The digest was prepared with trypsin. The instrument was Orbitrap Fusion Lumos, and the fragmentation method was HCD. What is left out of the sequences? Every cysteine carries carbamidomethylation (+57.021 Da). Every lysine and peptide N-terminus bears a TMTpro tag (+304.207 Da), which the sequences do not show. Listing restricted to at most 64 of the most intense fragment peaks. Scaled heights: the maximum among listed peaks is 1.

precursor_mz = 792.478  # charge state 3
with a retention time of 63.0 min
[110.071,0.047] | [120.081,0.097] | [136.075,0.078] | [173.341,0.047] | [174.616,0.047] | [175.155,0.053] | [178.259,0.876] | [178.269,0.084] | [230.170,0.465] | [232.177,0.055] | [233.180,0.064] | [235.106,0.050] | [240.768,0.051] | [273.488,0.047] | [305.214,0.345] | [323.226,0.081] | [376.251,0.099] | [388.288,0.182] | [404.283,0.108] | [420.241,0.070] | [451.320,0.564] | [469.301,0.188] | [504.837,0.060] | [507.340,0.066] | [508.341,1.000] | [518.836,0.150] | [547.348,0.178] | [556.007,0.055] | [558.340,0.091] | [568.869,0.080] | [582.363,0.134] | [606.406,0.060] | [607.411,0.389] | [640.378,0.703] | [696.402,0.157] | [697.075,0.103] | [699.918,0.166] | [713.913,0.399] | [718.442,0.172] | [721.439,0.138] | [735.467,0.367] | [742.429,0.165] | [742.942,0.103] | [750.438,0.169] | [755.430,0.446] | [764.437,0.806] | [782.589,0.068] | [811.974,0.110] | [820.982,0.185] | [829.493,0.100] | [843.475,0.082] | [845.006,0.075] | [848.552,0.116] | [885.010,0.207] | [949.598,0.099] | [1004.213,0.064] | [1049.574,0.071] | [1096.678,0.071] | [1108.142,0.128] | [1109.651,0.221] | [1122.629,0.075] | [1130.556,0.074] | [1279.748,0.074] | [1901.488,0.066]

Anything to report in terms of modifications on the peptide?
The answer is no.

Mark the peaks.
- immonium F, 120.08
- cleaved tag, 305.21
- b1, 376.25
- y1, 451.32
- b3 2+, 469.30
- y2, 508.34
- b4 2+, 518.84
- b5 2+, 547.35
- y3, 607.41
- b7 2+, 640.38
- b8 2+, 713.91
- y4-NH3, 718.44
- y4, 735.47
- b9-H2O 2+, 755.43
- b9 2+, 764.44
- b10-H2O 2+, 811.97
- b10 2+, 820.98
- y5, 848.55
- b11 2+, 885.01
- y6, 949.60
- y7, 1096.68
- b7, 1279.75

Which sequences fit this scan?
AKEVGADFTIQVGK 0.99

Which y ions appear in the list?
y1, y2, y3, y4, y5, y6 and y7.

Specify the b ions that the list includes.
b1, b3, b4, b5, b7, b8, b9, b10 and b11.

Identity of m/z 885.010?
The ion at m/z 885.010 is b11 2+, corresponding to the first 11 residues (AKEVGADFTIQ), charge 2+.